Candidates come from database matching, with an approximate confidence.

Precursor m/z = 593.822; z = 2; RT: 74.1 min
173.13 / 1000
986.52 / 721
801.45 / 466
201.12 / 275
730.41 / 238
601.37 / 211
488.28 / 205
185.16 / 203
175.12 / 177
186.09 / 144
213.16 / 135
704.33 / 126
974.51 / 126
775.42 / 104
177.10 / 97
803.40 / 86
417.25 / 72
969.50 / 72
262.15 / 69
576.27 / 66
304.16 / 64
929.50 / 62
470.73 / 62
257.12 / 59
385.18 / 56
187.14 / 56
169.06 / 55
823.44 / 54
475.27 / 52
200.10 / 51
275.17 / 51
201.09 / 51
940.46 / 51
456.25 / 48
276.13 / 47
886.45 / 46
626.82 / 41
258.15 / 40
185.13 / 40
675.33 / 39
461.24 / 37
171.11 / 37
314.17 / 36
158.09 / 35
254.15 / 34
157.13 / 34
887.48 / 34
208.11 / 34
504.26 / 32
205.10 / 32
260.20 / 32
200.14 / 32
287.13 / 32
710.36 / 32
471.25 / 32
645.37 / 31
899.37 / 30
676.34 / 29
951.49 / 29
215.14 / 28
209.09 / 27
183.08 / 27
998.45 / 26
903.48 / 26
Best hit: SIGQAEIALER (0.99)
Formula: C50H87N15O18
Theoretical neutral mass: 1185.6354 Da
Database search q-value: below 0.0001
Observed mass: 1185.629 Da
Assignments:
internal IA-CO 157.13
y_1-NH3 158.09
internal IG 171.11
a_2 173.13
y_1 175.12
internal AE-H2O 183.08
internal IA 185.13
internal GQ 186.09
internal QA 200.10
internal AE 201.09
b_2 201.12
internal GQA 257.12
b_3 258.15
y_2-NH3 287.13
y_2 304.16
internal AEI 314.17
y_3 417.25
y_8-H2O²⁺ 456.25
y_4 488.28
y_5 601.37
y_6 730.41
y_7 801.45
y_8 929.50
y_9-NH3 969.50
y_9 986.52

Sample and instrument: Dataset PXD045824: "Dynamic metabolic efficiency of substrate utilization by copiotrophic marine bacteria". The study's record names Alteromonas macleodii and Ruegeria pomeroyi DSS-3. Sample details: strain: DSS-3; material: cells; medium: acetate. The digestion used trypsin. Instrument | Orbitrap Fusion.